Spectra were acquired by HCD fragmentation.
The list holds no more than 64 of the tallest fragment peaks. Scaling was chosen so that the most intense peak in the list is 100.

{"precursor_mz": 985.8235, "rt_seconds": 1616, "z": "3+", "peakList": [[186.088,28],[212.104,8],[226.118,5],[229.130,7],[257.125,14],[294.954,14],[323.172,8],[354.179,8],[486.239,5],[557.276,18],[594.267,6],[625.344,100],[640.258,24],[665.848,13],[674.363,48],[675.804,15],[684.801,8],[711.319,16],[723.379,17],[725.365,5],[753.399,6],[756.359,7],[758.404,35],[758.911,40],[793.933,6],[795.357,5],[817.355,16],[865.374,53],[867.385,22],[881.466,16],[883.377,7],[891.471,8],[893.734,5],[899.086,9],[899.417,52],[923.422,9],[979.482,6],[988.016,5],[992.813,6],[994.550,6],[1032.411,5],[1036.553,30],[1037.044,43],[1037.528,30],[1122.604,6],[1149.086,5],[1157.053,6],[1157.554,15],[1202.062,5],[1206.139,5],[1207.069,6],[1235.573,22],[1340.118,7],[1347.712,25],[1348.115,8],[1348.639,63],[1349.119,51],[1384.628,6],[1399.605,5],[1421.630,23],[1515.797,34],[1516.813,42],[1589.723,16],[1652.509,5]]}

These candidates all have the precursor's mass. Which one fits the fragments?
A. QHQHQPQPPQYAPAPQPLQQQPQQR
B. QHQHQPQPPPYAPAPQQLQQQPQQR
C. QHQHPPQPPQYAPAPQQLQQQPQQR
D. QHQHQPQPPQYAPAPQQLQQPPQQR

D. Per candidate, the matched b and y ions number 10 for A, 4 for B, 0 for C and 14 for D.

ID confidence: strong, 90%
Annotated peaks: 323.172 (internal-PQP); 354.179 (internal-QPQ); 486.239 (internal-PPQY); 557.276 (internal-PPQYA); 625.344 (y5); 665.848 (y11-NH3 2+); 674.363 (y11 2+); 723.379 (internal-PQQLQQ); 753.399 (y6); 756.359 (b6); 758.404 (y13 2+); 758.911 (y13 2+ isotope); 793.933 (y14 2+); 867.385 (b7-NH3); 881.466 (y7); 979.482 (y17-NH3 2+); 988.016 (y17 2+); 994.550 (y8); 1036.553 (y18 2+); 1122.604 (y9); 1149.086 (y20 2+); 1157.053 (b20-H2O 2+); 1157.554 (b20-NH3 2+); 1347.712 (y11); 1515.797 (y13); 1516.813 (y13 isotope)